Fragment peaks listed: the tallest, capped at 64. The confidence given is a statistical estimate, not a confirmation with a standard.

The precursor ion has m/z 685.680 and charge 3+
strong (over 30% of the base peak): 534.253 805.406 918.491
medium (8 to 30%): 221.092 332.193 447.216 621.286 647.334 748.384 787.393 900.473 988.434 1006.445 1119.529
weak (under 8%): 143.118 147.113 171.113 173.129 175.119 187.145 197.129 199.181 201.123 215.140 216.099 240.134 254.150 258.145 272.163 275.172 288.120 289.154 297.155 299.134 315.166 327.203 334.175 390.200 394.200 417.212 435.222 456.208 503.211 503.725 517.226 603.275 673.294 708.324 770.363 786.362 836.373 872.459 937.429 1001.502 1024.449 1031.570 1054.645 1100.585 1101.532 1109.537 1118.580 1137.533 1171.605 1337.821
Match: YGLTGESQTSLIGTLSDGQK - 0.99
Theoretical neutral mass: 2054.0168 Da; Intensity explained: 85%; Backbone bonds with an ion: 17 of 19; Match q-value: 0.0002; Species: Verticillium dahliae; Order not fixed by the main ion series: Y1-G2, G5-E6
Peak identities: 147.113 (y(1)); 275.172 (y(2)); 332.193 (y(3)); 447.216 (y(4)); 534.253 (y(5)); 647.334 (y(6)); 748.384 (y(7)); 805.406 (y(8)); 918.491 (y(9)); 1031.570 (y(10)); 221.092 (b(2)); 334.175 (b(3)); 435.222 (b(4)); 621.286 (b(6)); 708.324 (b(7)); 836.373 (b(8)); 937.429 (b(9)); 1024.449 (b(10)); 1137.533 (b(11)); 258.145 (y(2)-17); 315.166 (y(3)-17); 517.226 (y(5)-17); 787.393 (y(8)-18); 394.200 (y(8)-18^2+); 900.473 (y(9)-18); 1100.585 (y(11)-18); 417.212 (b(4)-18); 603.275 (b(6)-18); 1006.445 (b(10)-18); 1119.529 (b(11)-18); 143.118 (internal GL-28); 171.113 (internal GL); 173.129 (internal SL-28); 187.145 (internal LT-28); 197.129 (internal LT-18); 201.123 (internal SL); 215.140 (internal LT); 216.099 (internal SQ); 254.150 (internal GLT-18); 272.163 (internal GLT); 288.120 (internal TGE)

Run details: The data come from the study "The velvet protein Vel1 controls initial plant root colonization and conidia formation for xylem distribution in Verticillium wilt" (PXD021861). Biological source: Verticillium dahliae JR2. Conditions of this sample: strain: JR2; material: mycelium; medium: potato dextrose medium; time: 72 h growth; extract: GFP-Trap affinity pull-down. Proteins were digested with trypsin. Acquisition instrument: Q Exactive HF. These are deconvoluted peaks, so an ion of higher charge, the precursor included, can appear at its 1+ m/z.